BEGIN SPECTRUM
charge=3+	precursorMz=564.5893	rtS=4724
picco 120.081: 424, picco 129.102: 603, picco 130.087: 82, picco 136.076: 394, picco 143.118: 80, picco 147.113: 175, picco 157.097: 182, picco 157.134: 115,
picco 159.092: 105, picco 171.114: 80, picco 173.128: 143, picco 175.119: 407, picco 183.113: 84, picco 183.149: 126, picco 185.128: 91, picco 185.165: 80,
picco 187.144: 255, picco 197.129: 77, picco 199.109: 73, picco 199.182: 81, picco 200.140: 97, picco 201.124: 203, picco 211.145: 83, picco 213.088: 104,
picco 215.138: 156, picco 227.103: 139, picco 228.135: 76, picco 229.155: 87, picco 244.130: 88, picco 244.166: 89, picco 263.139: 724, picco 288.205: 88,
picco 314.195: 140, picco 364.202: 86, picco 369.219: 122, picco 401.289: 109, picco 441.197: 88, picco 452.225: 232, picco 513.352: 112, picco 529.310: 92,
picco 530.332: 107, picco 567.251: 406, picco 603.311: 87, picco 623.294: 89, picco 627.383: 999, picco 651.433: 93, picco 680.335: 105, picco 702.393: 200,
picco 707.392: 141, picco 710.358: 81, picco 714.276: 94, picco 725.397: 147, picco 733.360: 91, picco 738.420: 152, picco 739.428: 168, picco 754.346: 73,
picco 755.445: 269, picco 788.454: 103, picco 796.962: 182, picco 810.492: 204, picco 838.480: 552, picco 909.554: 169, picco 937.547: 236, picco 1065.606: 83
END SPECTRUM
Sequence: ADWHLMEEIDYNR [secure, 99%]
Modified residues: none
Chemical formula: C74H106N20O24S
Theoretical neutral mass: 1690.7410 Da
Precursor error: +3.0 ppm
Explained intensity: 15%
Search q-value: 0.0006
Source protein: Eukaryotic translation initiation factor 3 subunit D (SEUCBS140593_009427, A0ABP0CWF8)
Residues: 184-196
Peak assignments: 175.119 [y1], 452.225 [y3], 567.251 [y4], 680.335 [y5], 623.294 [b5], 136.076 [immonium Y], 159.092 [immonium W]

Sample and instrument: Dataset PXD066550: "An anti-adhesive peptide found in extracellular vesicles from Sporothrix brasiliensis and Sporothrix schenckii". The origin of the sample is Sporothrix sp. The peptides result from digestion with trypsin. The fragmentation method was HCD, and the measurements were made on Orbitrap Exploris 480.